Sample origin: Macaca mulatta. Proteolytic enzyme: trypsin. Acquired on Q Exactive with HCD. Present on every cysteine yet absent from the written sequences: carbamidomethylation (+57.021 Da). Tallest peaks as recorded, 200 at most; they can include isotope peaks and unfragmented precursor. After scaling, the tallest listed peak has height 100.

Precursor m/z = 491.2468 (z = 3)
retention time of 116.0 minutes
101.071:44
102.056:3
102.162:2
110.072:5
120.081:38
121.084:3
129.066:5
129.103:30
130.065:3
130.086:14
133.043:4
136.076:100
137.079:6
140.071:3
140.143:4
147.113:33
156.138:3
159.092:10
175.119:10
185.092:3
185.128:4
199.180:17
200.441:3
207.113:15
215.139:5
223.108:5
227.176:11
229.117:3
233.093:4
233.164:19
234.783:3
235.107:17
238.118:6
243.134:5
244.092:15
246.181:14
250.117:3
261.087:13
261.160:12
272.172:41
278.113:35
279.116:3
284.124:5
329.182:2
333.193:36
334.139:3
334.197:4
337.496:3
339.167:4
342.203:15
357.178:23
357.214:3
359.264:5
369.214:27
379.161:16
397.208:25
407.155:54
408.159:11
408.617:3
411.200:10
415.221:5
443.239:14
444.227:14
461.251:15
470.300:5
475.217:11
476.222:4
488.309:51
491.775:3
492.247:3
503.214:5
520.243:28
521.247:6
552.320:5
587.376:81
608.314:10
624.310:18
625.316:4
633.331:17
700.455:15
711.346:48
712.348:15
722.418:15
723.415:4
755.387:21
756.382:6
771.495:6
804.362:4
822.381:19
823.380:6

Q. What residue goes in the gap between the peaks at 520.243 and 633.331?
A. The step is 113.088; leucine or isoleucine (L/I) has residue mass 113.084 and matches it.

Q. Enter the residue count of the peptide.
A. It has 11 residues.

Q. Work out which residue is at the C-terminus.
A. It is lysine (K).

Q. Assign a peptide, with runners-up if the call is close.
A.
1. YNELLQSYQWK, probability 0.99

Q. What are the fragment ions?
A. Imm-Q (101.071); Imm-E (102.056); y(1)-H2O (129.103); y(1)-NH3 (130.086); Imm-Y (136.076); Imm-Y 13C (137.079); y(1) (147.113); Imm-W (159.092); LL-CO internal (199.180); EL-CO internal (215.139); LL internal (227.176); EL internal (243.134); NE internal (244.092); a(2) (250.117); b(2)-NH3 (261.087); b(2) (278.113); b(2) 13C (279.116); LQS internal (329.182); y(2) (333.193); y(2) 13C (334.197); NEL-H2O internal (339.167); NEL internal (357.178); a(3) (379.161); b(3) (407.155); b(3) 13C (408.159); y(6)-H2O++ (411.200); y(3)-H2O (443.239); y(3)-NH3 (444.227); y(3) (461.251); a(4) (492.247); b(4)-NH3 (503.214); b(4) (520.243); b(4) 13C (521.247); y(4) (624.310); y(4) 13C (625.316); b(5) (633.331); y(5) (711.346); y(5) 13C (712.348); y(6)-NH3 (822.381); y(6)-NH3 13C (823.380)

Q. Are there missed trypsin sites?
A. It has none.

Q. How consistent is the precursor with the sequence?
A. The mass error is +2.9 ppm, as the calculated m/z is 491.2454.

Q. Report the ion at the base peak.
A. The annotation at m/z 136.076 is Imm-Y, which stands for the immonium ion of tyrosine.

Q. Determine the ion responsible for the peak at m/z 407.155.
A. The peak at m/z 407.155 comes from b(3), that is, the first 3 residues (YNE), charge 1+.